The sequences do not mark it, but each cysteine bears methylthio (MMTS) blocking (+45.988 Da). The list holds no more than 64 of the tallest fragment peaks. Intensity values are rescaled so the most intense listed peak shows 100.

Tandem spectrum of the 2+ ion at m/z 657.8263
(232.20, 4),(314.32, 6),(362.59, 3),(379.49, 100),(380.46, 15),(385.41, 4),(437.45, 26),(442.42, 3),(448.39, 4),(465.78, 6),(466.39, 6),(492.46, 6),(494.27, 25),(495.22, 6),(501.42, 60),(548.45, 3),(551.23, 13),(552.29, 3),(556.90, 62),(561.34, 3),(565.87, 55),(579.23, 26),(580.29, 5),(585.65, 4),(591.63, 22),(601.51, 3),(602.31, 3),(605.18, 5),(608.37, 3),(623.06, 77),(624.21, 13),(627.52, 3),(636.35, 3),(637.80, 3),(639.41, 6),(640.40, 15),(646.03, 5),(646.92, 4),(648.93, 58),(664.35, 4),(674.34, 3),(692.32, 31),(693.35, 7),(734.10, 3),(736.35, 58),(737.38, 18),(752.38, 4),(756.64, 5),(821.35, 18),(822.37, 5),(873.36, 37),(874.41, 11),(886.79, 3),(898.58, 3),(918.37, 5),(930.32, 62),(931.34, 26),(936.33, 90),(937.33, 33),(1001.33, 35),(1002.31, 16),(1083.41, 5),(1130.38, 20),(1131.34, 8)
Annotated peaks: 232.20 y2; 437.45 y7(2+); 465.78 y8(2+); 494.27 y4; 495.22 y4 13C; 501.42 y9(2+); 551.23 a6; 561.34 b6-H2O; 565.87 y10(2+); 579.23 b6; 580.29 b6 13C; 605.18 y5-H2O; 623.06 y5; 624.21 y5 13C; 648.93 precursor-H2O(2+); 664.35 a7; 674.34 b7-H2O; 692.32 b7; 693.35 b7 13C; 736.35 y6; 737.38 y6 13C; 821.35 b8; 822.37 b8 13C; 873.36 y7; 874.41 y7 13C; 918.37 b9-H2O; 930.32 y8; 931.34 y8 13C; 936.33 b9; 937.33 b9 13C; 1001.33 y9; 1002.31 y9 13C; 1083.41 b10; 1130.38 y10; 1131.34 y10 13C
Peptide: ALEAGHLEDFGR (near certain, 99%)
Modified residues: none; Calculated monoisotopic mass: 1313.6364 Da; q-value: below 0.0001; Protein match: Galactokinase (BEMITA_LOCUS3574, A0A9P0A4B1); Position in protein: 298-309; Species: Bemisia tabaci; Neutral mass: 1313.638 Da; Residues whose order the peaks leave open: A1-L2, G11-R12

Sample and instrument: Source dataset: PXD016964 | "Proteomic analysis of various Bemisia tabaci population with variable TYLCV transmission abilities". This one is from Bemisia tabaci. Sample details: material: whole adult insects; medium: cotton seedlings. Enzyme: trypsin. Acquisition was done on LTQ Orbitrap Velos. Fragment masses are of low resolution, good to about 0.5 m/z.